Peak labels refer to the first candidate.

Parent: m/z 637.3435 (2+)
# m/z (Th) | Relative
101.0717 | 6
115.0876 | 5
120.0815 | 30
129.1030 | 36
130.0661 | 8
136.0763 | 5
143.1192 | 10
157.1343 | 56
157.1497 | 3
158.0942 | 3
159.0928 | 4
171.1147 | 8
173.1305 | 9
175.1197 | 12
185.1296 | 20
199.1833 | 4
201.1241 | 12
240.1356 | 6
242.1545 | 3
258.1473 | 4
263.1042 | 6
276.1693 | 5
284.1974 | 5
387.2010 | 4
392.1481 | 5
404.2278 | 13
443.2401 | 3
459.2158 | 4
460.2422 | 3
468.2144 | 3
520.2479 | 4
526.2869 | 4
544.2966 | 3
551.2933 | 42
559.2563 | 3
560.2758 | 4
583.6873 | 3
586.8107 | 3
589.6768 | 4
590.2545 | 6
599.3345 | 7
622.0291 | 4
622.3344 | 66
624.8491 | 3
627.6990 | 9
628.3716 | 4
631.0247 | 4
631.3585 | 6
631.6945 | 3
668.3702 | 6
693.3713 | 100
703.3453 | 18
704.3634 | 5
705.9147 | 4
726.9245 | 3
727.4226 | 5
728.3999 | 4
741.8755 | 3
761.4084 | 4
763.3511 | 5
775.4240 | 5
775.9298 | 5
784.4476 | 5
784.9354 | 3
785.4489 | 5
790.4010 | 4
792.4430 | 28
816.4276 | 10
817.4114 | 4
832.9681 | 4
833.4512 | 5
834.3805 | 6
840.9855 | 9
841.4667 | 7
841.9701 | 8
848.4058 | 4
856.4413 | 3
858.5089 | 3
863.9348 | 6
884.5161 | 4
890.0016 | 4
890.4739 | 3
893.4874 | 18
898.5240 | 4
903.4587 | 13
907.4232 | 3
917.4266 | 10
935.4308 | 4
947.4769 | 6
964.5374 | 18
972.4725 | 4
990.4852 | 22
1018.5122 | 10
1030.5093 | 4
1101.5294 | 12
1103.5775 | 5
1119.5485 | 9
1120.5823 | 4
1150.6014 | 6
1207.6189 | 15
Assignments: 175.1197 y1 +R | 590.2545 y5 | 703.3453 y6 +L | 816.4276 y7 +L | 903.4587 y8 +S | 990.4852 y9 +S | 1103.5775 y10 +L | 171.1147 b2 +GL | 284.1974 b3 +L | 158.0942 y1-NH3 | 972.4725 y9-H2O | 143.1192 a2
First choice: GLLSSLLDDNAR
Confidence: good
Formula: C53H92N16O20 | Error: +4.0 ppm | Intensity explained: 12% | Bond coverage: 7 of 11 | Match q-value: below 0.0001 | Neutral mass: 1272.672 Da | Order not fixed by the main ion series: G1-L2, D8-A11
Likely co-fragmented peptide: ALFDEKGWATVAAFQTR, charge 3, m/z 637.67; its peaks: 185.1296 b2 | 276.1693 y2 | 404.2278 y3 | 551.2933 y4 | 622.3344 y5 | 693.3713 y6 | 704.3634 b6 | 792.4430 y7 | 893.4874 y8 | 1018.5122 b9 | 1119.5485 b10 | 1150.6014 y10

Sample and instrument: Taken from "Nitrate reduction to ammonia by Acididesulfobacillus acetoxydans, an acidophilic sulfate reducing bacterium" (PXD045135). Sample: Acididesulfobacillus acetoxydans. Sample conditions: strain: DSM 29876; material: cells; medium: anoxic basal medium with glycerol and yeast extract; time: mid-exponential phase; treatment: sulfate as electron acceptor (20 mM sulfate). Digest: trypsin. The mass spectrometer used was Orbitrap Exploris 480, with HCD as the fragmentation method.